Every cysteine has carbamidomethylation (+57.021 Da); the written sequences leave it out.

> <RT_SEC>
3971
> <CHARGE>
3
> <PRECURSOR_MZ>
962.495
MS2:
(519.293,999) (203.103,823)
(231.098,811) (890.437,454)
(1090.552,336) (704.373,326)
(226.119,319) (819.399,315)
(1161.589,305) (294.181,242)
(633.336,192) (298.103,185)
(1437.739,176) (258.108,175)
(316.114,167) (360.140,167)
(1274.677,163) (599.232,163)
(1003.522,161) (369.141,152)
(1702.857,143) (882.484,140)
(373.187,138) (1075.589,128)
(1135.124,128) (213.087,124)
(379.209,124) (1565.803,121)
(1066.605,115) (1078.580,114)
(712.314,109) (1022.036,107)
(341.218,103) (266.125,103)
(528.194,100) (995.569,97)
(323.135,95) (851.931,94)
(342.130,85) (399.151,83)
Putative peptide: TEEGEALLVQLHQYLASLADANPQFK - 0.99
Modifications: none | Share of listed intensity explained: 92% | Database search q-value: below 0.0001 | Protein: Iron-siderophore ABC transporter, periplasmic binding protein (VSAL_I0138, B6EP96) | Protein's organism: Aliivibrio salmonicida
Labelled peaks: 203.103 [a2]; 213.087 [b2-H2O]; 226.119 [internal PQ]; 231.098 [b2]; 258.108 [internal GEA]; 266.125 [internal HQ]; 294.181 [y2]; 298.103 [internal EEG-H2O]; 316.114 [internal EEG]; 341.218 [internal LVQ]; 342.130 [b3-H2O]; 360.140 [b3]; 373.187 [internal PQF]; 379.209 [internal QLH]; 399.151 [b4-H2O]; 519.293 [y4]; 528.194 [b5-H2O]; 599.232 [b6-H2O]; 633.336 [y5]; 704.373 [y6]; 712.314 [b7-H2O]; 819.399 [y7]; 851.931 [y15²⁺]; 890.437 [y8]; 1003.522 [y9]; 1022.036 [y18²⁺]; 1078.580 [y19²⁺]; 1090.552 [y10]; 1135.124 [y20²⁺]; 1161.589 [y11]; 1274.677 [y12]; 1437.739 [y13]; 1565.803 [y14]; 1702.857 [y15]

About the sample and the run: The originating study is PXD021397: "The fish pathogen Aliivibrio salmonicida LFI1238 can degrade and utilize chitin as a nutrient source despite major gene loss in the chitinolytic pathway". Sample organism: Aliivibrio salmonicida LFI1238. Recorded for this sample: strain: LFI1238; medium: minimal medium with 1% beta-chitin as sole carbon source; time: mid-exponential phase. Proteolysis: trypsin. Recorded with HCD fragmentation (instrument: Q Exactive).